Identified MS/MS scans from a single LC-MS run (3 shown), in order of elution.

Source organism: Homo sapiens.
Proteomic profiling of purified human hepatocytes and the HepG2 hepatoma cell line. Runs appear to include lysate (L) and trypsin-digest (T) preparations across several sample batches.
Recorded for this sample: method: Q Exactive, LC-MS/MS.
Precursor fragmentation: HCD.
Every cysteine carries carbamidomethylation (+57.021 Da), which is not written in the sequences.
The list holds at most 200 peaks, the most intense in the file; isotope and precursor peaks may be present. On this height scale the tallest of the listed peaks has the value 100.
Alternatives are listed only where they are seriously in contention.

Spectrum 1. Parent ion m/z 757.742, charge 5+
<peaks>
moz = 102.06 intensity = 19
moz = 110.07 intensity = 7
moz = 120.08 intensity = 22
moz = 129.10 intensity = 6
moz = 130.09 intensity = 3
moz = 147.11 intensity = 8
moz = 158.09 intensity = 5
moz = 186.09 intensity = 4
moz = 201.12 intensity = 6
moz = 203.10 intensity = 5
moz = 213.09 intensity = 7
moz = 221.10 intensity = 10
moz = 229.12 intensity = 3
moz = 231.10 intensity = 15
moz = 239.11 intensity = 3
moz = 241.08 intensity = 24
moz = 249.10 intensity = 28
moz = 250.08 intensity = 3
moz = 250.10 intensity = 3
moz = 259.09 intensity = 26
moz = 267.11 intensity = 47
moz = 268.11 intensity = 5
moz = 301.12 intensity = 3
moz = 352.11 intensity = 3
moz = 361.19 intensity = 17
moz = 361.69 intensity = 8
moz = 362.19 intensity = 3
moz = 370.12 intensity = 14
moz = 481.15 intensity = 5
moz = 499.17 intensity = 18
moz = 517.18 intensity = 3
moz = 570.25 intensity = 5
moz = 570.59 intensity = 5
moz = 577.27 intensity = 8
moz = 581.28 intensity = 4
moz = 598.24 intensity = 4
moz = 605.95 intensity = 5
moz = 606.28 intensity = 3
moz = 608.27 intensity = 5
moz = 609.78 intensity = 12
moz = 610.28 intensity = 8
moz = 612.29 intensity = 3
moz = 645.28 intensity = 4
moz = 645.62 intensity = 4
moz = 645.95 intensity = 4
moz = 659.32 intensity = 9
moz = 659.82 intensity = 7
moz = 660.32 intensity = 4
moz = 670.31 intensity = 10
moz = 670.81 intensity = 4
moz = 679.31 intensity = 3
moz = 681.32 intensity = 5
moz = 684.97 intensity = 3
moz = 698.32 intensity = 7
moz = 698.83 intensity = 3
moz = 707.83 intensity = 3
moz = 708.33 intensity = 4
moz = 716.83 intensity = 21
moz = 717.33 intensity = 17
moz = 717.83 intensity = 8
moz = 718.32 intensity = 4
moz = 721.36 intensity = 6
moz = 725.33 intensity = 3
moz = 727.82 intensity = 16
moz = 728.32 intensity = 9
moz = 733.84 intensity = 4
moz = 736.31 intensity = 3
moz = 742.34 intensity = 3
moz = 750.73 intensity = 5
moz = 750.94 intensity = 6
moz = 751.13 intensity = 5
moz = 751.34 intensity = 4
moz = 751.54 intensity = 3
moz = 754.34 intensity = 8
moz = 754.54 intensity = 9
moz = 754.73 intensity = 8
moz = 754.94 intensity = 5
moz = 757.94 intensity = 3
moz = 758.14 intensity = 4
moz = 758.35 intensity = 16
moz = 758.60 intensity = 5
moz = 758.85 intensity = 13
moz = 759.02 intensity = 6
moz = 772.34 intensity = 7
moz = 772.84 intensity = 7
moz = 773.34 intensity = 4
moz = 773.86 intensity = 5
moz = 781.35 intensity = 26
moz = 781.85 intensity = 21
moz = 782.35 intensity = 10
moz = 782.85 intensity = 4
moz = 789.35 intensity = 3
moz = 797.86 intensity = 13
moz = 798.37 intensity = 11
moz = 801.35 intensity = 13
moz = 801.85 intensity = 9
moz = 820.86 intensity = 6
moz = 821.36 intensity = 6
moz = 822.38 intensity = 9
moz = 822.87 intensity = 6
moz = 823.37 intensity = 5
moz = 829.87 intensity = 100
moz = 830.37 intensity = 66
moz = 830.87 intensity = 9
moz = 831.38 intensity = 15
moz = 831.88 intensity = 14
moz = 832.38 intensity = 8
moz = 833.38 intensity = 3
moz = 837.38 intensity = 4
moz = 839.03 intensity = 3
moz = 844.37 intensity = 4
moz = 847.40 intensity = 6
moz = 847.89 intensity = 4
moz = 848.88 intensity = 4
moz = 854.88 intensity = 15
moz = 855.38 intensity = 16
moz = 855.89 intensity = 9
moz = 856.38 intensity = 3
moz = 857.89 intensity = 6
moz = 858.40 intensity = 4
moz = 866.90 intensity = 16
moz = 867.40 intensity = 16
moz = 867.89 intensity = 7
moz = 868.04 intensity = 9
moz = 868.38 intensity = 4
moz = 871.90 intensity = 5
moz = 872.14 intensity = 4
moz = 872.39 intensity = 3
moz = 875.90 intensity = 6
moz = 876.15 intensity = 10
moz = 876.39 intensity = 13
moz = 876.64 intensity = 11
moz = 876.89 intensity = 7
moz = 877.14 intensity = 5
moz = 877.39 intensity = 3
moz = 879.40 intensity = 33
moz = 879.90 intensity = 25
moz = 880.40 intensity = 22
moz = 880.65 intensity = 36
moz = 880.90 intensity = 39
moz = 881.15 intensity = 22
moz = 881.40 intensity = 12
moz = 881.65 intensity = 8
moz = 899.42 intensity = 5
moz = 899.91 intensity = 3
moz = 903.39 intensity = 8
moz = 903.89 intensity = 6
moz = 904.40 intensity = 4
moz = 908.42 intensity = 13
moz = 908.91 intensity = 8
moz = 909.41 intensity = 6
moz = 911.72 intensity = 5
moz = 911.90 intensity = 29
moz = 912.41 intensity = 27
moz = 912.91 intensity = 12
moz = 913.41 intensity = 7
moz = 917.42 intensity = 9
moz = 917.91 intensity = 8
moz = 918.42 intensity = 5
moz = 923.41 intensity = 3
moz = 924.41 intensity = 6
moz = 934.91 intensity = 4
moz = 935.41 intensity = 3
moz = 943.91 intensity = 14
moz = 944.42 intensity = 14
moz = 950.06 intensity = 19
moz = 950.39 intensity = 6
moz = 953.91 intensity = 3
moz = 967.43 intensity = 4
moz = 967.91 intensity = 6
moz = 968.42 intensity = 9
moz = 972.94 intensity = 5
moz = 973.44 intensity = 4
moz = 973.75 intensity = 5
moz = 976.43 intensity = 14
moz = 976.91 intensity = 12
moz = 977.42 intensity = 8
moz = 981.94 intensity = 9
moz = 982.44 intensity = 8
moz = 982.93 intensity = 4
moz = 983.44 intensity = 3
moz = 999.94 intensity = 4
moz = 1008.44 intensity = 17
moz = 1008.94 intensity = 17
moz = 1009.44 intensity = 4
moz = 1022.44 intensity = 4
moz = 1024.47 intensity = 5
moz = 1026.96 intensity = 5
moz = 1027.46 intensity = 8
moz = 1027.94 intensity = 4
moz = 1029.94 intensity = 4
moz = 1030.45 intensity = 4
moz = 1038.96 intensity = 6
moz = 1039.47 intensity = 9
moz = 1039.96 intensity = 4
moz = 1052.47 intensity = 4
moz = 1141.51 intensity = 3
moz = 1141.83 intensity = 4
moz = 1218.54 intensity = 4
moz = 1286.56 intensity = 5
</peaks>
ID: EHPGGEEVLREQAGGDATENFEDVGHSTDAREMSK, probability 0.90
Intensity explained: 46%
Fragment matches: 102.06 a1+, 110.07 immonium H, 120.08 immonium F, 129.10 y1-H2O+, 130.09 y1-NH3+, 147.11 y1+, 186.09 internal AGG, 201.12 internal EV-CO, 203.10 internal TE-CO, 213.09 internal TE-H2O, 229.12 internal EV, 231.10 internal TE, 239.11 a2+, 241.08 internal EE-H2O, 249.10 b2-H2O+, 250.10 b2-H2O+ 13C, 259.09 internal EE, 267.11 b2+, 268.11 b2+ 13C, 301.12 internal AGGD, 361.19 y6++, 361.69 y6++ 13C, 362.19 y6++ 13C2, 570.25 y15+++, 570.59 y15+++ 13C, 581.28 y10++, 608.27 y16+++, 609.78 y11++, 610.28 y11++ 13C, 659.32 y12++, 659.82 y12++ 13C, 660.32 y12++ 13C2, 681.32 b12++, 684.97 y18+++, 707.83 b13-H2O++, 708.33 b13-NH3++, 721.36 y6+, 754.34 precursor-NH3^5, 754.54 precursor-NH3^5 13C, 754.73 precursor-NH3^5 13C2, 754.94 precursor-NH3^5 13C3, 772.34 y14-H2O++, 772.84 y14-NH3++, 773.34 y14-NH3++ 13C, 773.86 b15++, 781.35 y14++, 781.85 y14++ 13C, 782.35 y14++ 13C2, 822.38 b16-H2O++, 822.87 b16-H2O++ 13C, 823.37 b16-H2O++ 13C2, 831.38 b16++, 831.88 b16++ 13C, 832.38 b16++ 13C2, 854.88 y15++, 855.38 y15++ 13C, 855.89 y15++ 13C2, 856.38 y15++ 13C3, 857.89 b17-H2O++, 858.40 b17-H2O++ 13C, 866.90 b17++, 867.40 b17++ 13C, 867.89 b17++ 13C2, 903.39 y16-NH3++, 903.89 y16-NH3++ 13C, 904.40 y16-NH3++ 13C2, 908.42 b18-H2O++, 908.91 b18-H2O++ 13C, 909.41 b18-H2O++ 13C2, 911.90 y16++, 912.41 y16++ 13C, 912.91 y16++ 13C2, 913.41 y16++ 13C3, 917.42 b18++, 917.91 b18++ 13C, 918.42 b18++ 13C2, 967.43 y17-H2O++, 967.91 y17-NH3++, 968.42 y17-NH3++ 13C, 972.94 b19-H2O++, 973.44 b19-H2O++ 13C, 976.43 y17++, 981.94 b19++, 982.44 b19++ 13C, 1024.47 y9+, 1026.96 y18++, 1027.46 y18++ 13C, 1029.94 b20-H2O++, 1030.45 b20-H2O++ 13C, 1038.96 b20++, 1039.47 b20++ 13C, 1039.96 b20++ 13C2, 1218.54 y11+

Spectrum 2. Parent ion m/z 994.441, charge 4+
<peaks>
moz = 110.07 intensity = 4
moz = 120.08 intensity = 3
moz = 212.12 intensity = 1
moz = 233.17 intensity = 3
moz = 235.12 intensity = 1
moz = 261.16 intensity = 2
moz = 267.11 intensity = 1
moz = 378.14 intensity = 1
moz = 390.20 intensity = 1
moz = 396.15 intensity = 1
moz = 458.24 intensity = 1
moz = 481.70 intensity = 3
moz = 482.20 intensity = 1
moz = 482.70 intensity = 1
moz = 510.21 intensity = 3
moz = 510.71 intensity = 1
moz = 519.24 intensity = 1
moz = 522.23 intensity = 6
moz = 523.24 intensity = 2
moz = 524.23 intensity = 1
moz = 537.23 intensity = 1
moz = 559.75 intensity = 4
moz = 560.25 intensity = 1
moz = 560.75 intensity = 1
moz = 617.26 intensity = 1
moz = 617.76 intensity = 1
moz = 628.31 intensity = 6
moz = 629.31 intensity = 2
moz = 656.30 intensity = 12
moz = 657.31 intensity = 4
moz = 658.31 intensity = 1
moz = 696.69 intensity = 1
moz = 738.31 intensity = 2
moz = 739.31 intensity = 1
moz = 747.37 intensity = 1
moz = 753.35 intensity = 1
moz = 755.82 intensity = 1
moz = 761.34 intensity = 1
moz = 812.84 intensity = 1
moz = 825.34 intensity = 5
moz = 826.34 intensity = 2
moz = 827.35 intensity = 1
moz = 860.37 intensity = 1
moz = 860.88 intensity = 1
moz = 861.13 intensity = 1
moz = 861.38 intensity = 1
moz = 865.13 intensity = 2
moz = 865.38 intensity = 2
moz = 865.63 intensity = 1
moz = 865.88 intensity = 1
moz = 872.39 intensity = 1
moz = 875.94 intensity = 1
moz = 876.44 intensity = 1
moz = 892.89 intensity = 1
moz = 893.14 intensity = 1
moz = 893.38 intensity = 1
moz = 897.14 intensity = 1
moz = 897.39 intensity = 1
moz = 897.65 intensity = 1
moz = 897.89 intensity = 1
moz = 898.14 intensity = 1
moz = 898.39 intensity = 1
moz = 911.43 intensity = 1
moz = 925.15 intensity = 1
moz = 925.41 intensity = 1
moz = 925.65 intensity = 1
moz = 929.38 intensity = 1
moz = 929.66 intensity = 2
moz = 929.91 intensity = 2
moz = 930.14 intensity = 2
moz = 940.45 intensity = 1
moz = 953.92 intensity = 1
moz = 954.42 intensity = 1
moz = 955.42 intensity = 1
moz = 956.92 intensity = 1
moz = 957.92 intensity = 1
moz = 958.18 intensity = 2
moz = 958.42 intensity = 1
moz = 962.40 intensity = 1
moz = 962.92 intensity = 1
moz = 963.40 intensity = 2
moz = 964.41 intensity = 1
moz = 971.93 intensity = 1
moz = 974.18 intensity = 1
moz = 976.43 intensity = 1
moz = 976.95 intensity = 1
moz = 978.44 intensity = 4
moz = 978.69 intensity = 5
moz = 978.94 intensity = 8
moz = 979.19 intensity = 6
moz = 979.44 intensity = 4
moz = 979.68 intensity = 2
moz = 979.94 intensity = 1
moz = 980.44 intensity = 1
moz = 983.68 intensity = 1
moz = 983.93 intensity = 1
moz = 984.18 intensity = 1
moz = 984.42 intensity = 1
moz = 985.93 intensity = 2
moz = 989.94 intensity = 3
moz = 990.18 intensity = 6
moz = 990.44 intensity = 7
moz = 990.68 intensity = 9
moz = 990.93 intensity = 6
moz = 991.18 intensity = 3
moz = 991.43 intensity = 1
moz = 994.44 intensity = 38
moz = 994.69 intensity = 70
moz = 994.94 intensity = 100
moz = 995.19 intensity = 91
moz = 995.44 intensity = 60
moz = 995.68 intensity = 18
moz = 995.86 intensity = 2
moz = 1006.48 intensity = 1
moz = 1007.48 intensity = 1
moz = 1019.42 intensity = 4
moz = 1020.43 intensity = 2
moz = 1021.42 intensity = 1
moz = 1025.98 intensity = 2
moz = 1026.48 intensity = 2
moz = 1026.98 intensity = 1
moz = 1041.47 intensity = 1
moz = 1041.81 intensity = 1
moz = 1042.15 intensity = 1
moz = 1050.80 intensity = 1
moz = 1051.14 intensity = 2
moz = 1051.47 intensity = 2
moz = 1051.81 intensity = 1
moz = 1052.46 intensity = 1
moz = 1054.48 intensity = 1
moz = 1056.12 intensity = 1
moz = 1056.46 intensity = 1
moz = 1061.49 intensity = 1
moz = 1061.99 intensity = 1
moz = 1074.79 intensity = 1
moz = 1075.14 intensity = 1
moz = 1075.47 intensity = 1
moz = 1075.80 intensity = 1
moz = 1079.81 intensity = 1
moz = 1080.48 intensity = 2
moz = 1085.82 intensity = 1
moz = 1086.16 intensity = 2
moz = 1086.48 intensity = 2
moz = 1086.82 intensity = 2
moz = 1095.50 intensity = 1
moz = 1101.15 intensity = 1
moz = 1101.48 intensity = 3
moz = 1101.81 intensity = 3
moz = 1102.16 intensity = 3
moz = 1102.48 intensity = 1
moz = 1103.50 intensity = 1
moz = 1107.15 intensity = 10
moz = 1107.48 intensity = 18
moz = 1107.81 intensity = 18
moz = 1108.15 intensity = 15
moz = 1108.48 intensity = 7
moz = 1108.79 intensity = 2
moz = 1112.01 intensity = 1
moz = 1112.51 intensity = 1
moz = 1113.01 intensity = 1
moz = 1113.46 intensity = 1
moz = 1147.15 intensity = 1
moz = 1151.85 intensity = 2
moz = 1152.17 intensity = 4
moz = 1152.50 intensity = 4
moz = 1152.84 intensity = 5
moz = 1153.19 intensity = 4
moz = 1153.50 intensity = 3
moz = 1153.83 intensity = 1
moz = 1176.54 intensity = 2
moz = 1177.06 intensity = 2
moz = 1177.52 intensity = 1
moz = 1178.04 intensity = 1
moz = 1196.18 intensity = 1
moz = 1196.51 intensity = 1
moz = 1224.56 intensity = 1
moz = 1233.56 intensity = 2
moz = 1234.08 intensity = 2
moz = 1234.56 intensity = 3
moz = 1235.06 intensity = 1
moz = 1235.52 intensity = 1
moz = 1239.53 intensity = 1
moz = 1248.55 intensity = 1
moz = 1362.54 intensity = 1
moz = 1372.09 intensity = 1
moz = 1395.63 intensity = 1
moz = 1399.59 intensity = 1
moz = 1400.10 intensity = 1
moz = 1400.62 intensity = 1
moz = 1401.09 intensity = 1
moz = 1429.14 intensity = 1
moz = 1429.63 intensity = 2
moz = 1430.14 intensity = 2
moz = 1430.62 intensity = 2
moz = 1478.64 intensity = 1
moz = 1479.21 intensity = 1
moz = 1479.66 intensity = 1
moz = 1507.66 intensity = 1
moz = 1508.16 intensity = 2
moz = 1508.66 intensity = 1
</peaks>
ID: FLEEHPGGEEVLREQAGGDATENFEDVGHSTDAREM[Oxidation], probability 0.99
Intensity explained: 68%
Fragment matches: 110.07 immonium H, 120.08 immonium F, 233.17 a2+, 235.12 internal HP, 261.16 b2+, 267.11 internal EH, 378.14 internal EEH-H2O, 390.20 b3+, 396.15 internal EEH, 458.24 y4-CH4SO+, 481.70 y8++, 482.20 y8++ 13C, 482.70 y8++ 13C2, 510.21 y9++, 510.71 y9++ 13C, 519.24 b4+, 522.23 y4+, 523.24 y4+ 13C, 559.75 y10++, 560.25 y10++ 13C, 560.75 y10++ 13C2, 617.26 y11++, 617.76 y11++ 13C, 628.31 a5+, 629.31 a5+ 13C, 656.30 b5+, 657.31 b5+ 13C, 658.31 b5+ 13C2, 738.31 y6+, 739.31 y6+ 13C, 747.37 b13++, 753.35 b6+, 761.34 y7-CH4SO+, 825.34 y7+, 826.34 y7+ 13C, 827.35 y7+ 13C2, 875.94 b15++, 876.44 b15++ 13C, 897.14 y33++++, 897.39 y33++++ 13C, 911.43 b16++, 955.42 y9-CH4SO+, 962.40 y8+, 962.92 y17++, 963.40 y8+ 13C, 964.41 y8+ 13C2, 978.44 b9-H2O+, 989.94 precursor-H2O++++, 990.18 precursor-NH3++++, 990.44 precursor-NH3++++ 13C, 990.68 precursor-NH3++++ 13C2, 990.93 precursor-NH3++++ 13C3, 994.44 precursor++++, 994.69 precursor++++ 13C, 994.94 precursor++++ 13C2, 995.19 precursor++++ 13C3, 1019.42 y9+, 1020.43 y9+ 13C, 1025.98 b19++, 1026.48 b19++ 13C, 1026.98 b19++ 13C2, 1050.80 b29+++, 1051.14 b29+++ 13C, 1051.47 b29+++ 13C2, 1051.81 b29+++ 13C3, 1061.49 b20++, 1061.99 b20++ 13C, 1074.79 y30+++, 1075.14 y30+++ 13C, 1075.47 y30+++ 13C2, 1075.80 y30+++ 13C3, 1079.81 b30+++, 1101.48 y10-NH3+, 1102.48 y10-NH3+ 13C, 1103.50 b21-NH3++, 1107.15 y31+++, 1107.48 y31+++ 13C, 1107.81 y31+++ 13C2, 1108.15 y31+++ 13C3, 1112.01 b21++, 1112.51 b21++ 13C, 1113.01 b21++ 13C2, 1151.85 b32+++, 1176.54 b22++, 1224.56 b11+, 1233.56 b23++, 1362.54 y12+, 1429.14 b26++, 1478.64 b27++

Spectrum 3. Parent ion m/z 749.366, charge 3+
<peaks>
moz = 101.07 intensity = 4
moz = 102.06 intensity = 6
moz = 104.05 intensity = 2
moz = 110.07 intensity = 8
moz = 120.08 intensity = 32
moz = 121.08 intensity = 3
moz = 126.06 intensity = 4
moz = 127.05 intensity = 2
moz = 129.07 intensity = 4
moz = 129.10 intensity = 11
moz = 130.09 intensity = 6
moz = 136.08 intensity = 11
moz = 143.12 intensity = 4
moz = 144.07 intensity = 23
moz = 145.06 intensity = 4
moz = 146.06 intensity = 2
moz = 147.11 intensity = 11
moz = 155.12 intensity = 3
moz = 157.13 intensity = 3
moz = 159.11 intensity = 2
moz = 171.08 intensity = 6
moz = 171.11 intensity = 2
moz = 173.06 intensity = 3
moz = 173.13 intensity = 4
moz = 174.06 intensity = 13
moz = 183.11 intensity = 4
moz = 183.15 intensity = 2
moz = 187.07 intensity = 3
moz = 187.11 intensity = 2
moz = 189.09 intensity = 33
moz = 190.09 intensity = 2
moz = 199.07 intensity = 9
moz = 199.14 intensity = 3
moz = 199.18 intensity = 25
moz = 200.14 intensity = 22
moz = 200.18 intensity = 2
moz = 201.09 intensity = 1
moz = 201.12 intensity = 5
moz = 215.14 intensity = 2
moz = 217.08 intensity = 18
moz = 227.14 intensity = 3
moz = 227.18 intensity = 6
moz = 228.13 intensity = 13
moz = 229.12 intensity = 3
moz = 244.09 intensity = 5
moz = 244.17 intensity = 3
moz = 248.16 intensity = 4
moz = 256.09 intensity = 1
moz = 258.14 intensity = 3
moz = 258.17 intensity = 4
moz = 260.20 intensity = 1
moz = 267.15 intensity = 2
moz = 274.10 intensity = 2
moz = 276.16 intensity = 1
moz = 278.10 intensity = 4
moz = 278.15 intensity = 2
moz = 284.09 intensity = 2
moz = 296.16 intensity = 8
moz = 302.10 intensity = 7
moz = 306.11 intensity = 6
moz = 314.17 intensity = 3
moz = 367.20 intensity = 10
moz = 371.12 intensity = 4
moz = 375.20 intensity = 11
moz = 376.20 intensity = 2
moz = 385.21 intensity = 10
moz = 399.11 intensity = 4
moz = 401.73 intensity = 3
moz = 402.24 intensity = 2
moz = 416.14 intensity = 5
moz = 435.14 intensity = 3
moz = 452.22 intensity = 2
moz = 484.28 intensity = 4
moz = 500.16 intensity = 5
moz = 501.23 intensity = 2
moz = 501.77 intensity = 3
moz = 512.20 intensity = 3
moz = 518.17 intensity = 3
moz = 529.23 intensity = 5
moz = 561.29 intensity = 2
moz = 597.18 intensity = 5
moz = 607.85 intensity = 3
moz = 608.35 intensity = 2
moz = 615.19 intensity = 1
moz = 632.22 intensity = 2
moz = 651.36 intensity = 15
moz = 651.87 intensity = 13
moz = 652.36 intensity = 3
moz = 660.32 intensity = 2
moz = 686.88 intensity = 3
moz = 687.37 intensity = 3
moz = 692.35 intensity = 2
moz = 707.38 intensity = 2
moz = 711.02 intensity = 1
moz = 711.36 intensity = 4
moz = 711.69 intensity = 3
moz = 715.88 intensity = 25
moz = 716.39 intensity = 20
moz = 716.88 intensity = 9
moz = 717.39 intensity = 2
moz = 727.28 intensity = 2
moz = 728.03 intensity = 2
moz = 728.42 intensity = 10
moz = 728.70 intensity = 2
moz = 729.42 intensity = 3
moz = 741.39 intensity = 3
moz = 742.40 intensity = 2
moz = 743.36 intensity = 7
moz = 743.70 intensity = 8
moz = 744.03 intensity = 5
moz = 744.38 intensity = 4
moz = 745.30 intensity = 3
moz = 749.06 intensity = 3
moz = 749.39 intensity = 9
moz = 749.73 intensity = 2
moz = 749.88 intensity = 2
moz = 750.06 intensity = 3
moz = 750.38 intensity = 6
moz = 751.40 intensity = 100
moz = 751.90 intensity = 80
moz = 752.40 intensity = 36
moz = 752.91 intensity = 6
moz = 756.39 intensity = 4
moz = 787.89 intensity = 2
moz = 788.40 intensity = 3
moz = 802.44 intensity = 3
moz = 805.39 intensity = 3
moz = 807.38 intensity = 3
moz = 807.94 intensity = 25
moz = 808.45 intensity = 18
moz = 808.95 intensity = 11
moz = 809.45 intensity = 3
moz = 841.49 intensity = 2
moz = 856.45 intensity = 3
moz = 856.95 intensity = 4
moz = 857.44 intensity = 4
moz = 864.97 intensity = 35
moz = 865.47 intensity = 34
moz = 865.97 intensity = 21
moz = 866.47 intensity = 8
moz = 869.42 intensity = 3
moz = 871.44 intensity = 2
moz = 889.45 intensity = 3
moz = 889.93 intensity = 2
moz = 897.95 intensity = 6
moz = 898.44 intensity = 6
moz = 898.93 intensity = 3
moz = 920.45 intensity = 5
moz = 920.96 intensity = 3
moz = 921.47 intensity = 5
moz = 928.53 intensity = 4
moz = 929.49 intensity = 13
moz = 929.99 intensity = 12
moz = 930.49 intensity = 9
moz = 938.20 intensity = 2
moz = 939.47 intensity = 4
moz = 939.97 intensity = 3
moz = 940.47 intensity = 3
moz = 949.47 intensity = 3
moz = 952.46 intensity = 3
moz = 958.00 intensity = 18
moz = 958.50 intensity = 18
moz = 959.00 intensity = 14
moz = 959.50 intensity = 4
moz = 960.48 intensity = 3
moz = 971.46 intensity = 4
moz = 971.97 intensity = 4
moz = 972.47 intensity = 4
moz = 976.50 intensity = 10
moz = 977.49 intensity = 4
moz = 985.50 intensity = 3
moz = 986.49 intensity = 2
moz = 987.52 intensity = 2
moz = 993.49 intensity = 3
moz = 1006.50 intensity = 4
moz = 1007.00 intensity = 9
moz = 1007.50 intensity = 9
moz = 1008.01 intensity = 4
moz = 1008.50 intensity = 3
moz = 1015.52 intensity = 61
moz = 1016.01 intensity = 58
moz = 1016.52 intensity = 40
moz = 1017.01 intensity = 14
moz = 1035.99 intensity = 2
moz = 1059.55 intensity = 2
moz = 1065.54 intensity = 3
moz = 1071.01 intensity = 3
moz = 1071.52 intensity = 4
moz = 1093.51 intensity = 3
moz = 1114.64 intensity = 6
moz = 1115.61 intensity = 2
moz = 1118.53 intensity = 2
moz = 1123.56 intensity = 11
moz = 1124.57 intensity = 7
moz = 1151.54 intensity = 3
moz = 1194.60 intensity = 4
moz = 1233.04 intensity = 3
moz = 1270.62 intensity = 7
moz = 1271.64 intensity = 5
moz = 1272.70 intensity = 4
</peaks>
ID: DTN[Deamidated]GENIAESLVAEGLATRRE, probability 0.99
Intensity explained: 64%
Fragment matches: 102.06 immonium E, 143.12 internal VA-CO, 145.06 internal N[Deamidated]G-CO, 171.11 internal VA, 173.06 internal N[Deamidated]G, 173.13 internal SL-CO, 183.11 internal SL-H2O, 187.07 internal GE, 189.09 a2+, 190.09 a2+ 13C, 199.07 b2-H2O+, 200.14 internal NI-CO, 201.09 internal AE, 201.12 internal SL, 217.08 b2+, 228.13 internal NI, 244.09 internal EN, 256.09 internal TN[Deamidated]G-H2O, 274.10 internal TN[Deamidated]G, 284.09 internal N[Deamidated]GE-H2O, 296.16 internal IAE-H2O, 302.10 internal N[Deamidated]GE, 314.17 internal IAE, 371.12 b4-H2O+, 401.73 y7++, 402.24 y7++ 13C, 416.14 internal N[Deamidated]GEN, 500.16 b5-H2O+, 501.77 y9++, 518.17 b5+, 607.85 y11++, 608.35 y11++ 13C, 615.19 b6-NH3+, 632.22 b6+, 651.36 y12++, 651.87 y12++ 13C, 652.36 y12++ 13C2, 707.38 y13-NH3++, 711.02 y20+++, 715.88 y13++, 716.39 y13++ 13C, 716.88 y13++ 13C2, 717.39 y13++ 13C3, 743.36 precursor-H2O+++, 743.70 precursor-H2O+++ 13C, 744.03 precursor-H2O+++ 13C2, 745.30 b7+, 751.40 y14++, 751.90 y14++ 13C, 752.40 y14++ 13C2, 752.91 y14++ 13C3, 807.94 y15++, 808.45 y15++ 13C, 808.95 y15++ 13C2, 809.45 y15++ 13C3, 856.45 y16-NH3++, 856.95 y16-NH3++ 13C, 864.97 y16++, 865.47 y16++ 13C, 865.97 y16++ 13C2, 866.47 y16++ 13C3, 929.49 y17++, 929.99 y17++ 13C, 930.49 y17++ 13C2, 958.00 y18++, 958.50 y18++ 13C, 959.00 y18++ 13C2, 959.50 y18++ 13C3, 985.50 y9-NH3+, 1006.50 y19-H2O++, 1007.00 y19-NH3++, 1007.50 y19-NH3++ 13C, 1008.01 y19-NH3++ 13C2, 1008.50 y19-NH3++ 13C3, 1015.52 y19++, 1016.01 y19++ 13C, 1016.52 y19++ 13C2, 1017.01 y19++ 13C3